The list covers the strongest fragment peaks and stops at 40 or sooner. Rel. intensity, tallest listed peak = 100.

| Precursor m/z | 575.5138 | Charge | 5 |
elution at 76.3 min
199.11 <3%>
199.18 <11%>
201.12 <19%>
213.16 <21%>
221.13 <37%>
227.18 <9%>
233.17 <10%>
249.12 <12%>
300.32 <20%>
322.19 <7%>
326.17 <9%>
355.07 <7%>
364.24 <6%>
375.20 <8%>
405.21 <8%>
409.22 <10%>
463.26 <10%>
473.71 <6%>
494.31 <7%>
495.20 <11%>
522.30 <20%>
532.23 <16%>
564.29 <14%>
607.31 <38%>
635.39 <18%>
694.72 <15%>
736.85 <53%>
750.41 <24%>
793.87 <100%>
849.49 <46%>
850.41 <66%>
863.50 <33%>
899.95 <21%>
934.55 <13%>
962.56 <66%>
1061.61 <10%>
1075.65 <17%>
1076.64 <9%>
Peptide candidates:
1) ISAIHILDVLVLNGSDVREQHFNQR, 0.90
Chemical formula: C126H205N39O38; Precursor error: +0.6 ppm; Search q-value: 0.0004; Protein match: Cap-specific mRNA (nucleoside-2'-O-)-methyltransferase 1 (Cmtr1, Q9DBC3); Residues: 654-678; Species: Mus musculus; Observed mass: 2872.533 Da; Residues the ladder does not order: I1-S2, A3-H5, L7-D8, G14-D16, V17-H21, F22-R25
Annotation: IL-CO internal (199.18) | b2 (201.12) | VL internal (213.16) | IL internal (227.18) | AIH internal (322.19) | y9³⁺ (405.21) | SAIH internal (409.22) | a5 (494.31) | b5 (522.30) | y4 (564.29) | y9²⁺ (607.31) | b6 (635.39) | y12²⁺ (736.85) | y13²⁺ (793.87) | y14²⁺ (850.41) | b8 (863.50) | y15²⁺ (899.95) | b9 (962.56) | b10 (1075.65)

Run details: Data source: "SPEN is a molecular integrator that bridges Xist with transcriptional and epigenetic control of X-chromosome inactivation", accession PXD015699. Source organism: Mus musculus. Sample conditions: material: nuclear extract; extract: GFP-trap immunoprecipitate. Proteolytic enzyme: trypsin. Fragmentation by HCD; spectra measured on Q Exactive HF-X.